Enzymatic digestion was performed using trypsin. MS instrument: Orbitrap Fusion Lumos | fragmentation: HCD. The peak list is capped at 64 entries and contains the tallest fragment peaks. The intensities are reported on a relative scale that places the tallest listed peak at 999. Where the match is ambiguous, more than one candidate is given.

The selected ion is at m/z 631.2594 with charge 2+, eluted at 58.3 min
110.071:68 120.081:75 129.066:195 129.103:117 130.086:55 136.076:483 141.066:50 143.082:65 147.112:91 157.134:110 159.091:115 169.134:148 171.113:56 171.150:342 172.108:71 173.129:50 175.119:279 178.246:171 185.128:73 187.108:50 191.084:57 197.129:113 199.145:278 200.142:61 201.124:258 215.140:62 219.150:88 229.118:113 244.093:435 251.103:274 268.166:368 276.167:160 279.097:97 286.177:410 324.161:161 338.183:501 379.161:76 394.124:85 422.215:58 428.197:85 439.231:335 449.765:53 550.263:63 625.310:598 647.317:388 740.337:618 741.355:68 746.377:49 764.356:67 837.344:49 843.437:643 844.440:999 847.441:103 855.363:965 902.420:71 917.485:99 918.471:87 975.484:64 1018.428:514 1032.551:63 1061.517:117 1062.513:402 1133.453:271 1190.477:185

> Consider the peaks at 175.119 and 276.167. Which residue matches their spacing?
The step is 101.048; threonine (T) has residue mass 101.048 and matches it.

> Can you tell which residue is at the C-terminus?
R (arginine).

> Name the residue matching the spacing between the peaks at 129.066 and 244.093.
A residue mass of 115.027, that of aspartate (D), matches the observed gap of 115.027.

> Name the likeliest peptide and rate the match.
1. AGDYDDWYTR, probability 0.99

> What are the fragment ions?
y1 at 175.119, y2 at 276.167, y3 at 439.231, y4 at 625.310, y5 at 740.337, y6 at 855.363, y7 at 1018.428, y8 at 1133.453, y9 at 1190.477, b2 at 129.066, b3 at 244.093, int. DYD at 394.124, immonium Y at 136.076, immonium W at 159.091

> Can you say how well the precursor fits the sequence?
-0.4 ppm, based on a calculated m/z of 631.2596.

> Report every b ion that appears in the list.
b2 and b3.

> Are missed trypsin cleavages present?
No.

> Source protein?
UbiE/COQ5 methyltransferase (Moth_1176, Q2RJ99), residues 9 to 18.